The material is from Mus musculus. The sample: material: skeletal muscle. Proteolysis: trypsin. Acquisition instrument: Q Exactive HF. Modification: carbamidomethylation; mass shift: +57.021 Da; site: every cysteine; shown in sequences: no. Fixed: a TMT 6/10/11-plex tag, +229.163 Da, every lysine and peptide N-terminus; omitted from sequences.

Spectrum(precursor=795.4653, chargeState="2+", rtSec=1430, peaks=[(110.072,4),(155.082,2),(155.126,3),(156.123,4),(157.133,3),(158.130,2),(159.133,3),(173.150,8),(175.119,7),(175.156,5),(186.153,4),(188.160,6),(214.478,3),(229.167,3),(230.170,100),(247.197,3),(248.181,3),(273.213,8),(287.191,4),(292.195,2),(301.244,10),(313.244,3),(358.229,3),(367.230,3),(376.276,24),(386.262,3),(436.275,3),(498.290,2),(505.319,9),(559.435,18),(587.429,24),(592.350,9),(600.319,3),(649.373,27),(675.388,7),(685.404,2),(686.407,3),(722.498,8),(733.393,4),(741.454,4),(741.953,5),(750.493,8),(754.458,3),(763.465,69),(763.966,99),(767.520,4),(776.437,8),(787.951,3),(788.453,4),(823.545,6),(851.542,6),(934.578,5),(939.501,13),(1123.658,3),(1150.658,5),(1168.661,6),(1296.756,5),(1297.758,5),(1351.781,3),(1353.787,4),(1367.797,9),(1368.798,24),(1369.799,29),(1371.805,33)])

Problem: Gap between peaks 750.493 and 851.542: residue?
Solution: Here the gap is 101.049, a match for threonine (T) with its residue mass of 101.048.

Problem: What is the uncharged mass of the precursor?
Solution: That works out to 1588.916 Da: (m/z − 1.00728) × 2.

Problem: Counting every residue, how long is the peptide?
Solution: It contains 7 residues.

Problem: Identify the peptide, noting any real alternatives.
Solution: KYTM[Oxidation]SEK (very strong, 98%)

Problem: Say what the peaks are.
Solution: 376.28 y1+; 505.32 y2+; 592.35 y3+; 587.43 b1+; 750.49 b2+; 851.54 b3+; 675.39 y4-CH4SO+; 776.44 y5-CH4SO+; 939.50 y6-CH4SO+; 934.58 b4-CH4SO+; 1150.66 b6-CH4SO+; 559.44 a1+; 722.50 a2+; 823.55 a3+; 763.47 precursor-CH4SO++; 230.17 tag ion; 763.97 precursor-CH4SO++ 13C

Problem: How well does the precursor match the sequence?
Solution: Referenced to the computed m/z of 795.4624, the error is +3.6 ppm.